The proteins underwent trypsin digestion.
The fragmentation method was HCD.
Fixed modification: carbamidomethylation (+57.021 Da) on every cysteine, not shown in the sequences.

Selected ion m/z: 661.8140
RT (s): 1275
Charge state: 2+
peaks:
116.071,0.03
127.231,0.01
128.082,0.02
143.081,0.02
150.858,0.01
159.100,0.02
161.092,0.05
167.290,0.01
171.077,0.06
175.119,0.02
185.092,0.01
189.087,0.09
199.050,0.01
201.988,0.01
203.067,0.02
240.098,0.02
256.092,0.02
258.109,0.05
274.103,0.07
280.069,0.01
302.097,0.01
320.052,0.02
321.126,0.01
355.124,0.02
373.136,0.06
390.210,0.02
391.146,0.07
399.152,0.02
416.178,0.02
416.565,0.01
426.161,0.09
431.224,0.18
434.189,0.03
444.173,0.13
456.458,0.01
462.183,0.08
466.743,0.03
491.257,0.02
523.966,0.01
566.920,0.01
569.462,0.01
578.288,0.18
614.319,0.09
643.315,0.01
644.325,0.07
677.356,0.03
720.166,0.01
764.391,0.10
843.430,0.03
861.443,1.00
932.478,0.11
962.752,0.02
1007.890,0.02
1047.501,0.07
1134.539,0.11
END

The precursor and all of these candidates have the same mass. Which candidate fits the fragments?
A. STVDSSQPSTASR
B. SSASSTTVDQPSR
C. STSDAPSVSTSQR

C: STSDAPSVSTSQR. b and y ion matches: 3 for A, 1 for B and 15 for C.

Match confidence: 99%
Peak assignments: 861.443: y8; 578.288: y5; 431.224: y8(2+); 444.173: b5-H2O; 932.478: y9; 1134.539: y11; 764.391: y7; 189.087: b2; 462.183: b5; 1047.501: y10; 274.103: int SDA; 391.146: b4; 373.136: b4-H2O; 171.077: b2-H2O; 161.092: a2; 258.109: b3-H2O; 434.189: a5; 843.430: y8-H2O; 677.356: y6; 466.743: y9(2+); 203.067: int SD; 491.257: y4; 390.210: y3; 175.119: y1; 256.092: int SDA-H2O; 185.092: int PS